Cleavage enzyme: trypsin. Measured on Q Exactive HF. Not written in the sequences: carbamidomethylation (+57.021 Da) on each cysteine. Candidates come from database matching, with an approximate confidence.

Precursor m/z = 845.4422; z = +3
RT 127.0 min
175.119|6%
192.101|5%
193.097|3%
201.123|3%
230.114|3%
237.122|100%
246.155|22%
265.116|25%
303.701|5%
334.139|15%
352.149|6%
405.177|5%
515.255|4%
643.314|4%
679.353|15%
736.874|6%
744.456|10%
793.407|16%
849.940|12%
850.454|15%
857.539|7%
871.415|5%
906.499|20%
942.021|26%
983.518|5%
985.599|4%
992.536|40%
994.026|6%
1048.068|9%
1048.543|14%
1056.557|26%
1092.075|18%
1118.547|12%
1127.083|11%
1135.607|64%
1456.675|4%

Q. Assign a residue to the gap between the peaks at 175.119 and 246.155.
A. The residue matching the gap of 71.036 is alanine (A), residue mass 71.037.

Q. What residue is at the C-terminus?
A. R = arginine.

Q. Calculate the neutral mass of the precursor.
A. The neutral mass is 2533.305 Da, from (m/z − 1.00728) × 3.

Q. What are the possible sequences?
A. TYSAQTALLIDEEVRELLNEAR
Conf.: 99%
Alternative assignments: none in contention

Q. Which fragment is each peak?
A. y1+ +R = 175.119, y2+ +A = 246.155, y11++ = 679.353, y12++ +D = 736.874, y13++ +I = 793.407, y14++ +L = 849.940, y15++ +L = 906.499, y16++ +A = 942.021, y17++ +T = 992.536, y18++ +Q = 1056.557, y19++ +A = 1092.075, y20++ +S = 1135.607, b2+ +TY = 265.116, b3+ +S = 352.149, y8-NH3+ = 983.518, y18-NH3++ = 1048.068, y20-NH3++ = 1127.083, b3-H2O+ = 334.139, b4-H2O+ = 405.177, a2+ = 237.122, internal QT = 230.114

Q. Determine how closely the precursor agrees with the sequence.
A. Error in ppm: +0.9 (calculated m/z 845.4414).

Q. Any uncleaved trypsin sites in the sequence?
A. The number of missed sites is 1: after R15.

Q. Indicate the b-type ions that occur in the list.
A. b2 and b3.

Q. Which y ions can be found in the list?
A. y1, y2, y11, y12, y13, y14, y15, y16, y17, y18, y19 and y20.